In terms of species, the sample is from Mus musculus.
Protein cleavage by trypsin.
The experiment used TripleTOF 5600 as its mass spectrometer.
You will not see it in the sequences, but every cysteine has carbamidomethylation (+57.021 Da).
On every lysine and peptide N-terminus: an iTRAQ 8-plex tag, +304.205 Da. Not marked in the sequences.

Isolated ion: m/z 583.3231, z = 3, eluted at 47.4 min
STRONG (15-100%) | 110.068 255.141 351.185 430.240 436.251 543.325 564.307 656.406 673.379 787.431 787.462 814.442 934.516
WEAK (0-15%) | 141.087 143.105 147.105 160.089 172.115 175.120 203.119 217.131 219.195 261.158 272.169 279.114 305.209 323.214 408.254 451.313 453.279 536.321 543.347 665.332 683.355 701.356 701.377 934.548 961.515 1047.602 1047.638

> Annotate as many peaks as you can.
y1 (175.120) | y2-NH3 (255.141) | int LF (261.158) | y2 (272.169) | int FM (279.114) | b3^2+ (351.185) | a1 (408.254) | y4 (430.240) | b1 (436.251) | a2 (536.321) | y5 (543.325) | b2 (564.307) | y6 (656.406) | a3 (673.379) | b3-H2O (683.355) | b3 (701.377) | b11^2+ (787.431) | y7 (787.462) | b4 (814.442) | y8 (934.516) | b5 (961.515) | y9 (1047.602)

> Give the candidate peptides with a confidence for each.
MQHLFMILASPR
Reliability: near certain, 99%
Runners-up: none

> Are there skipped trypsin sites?
No site was missed.

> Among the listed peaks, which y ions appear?
y1, y2, y4, y5, y6, y7, y8 and y9.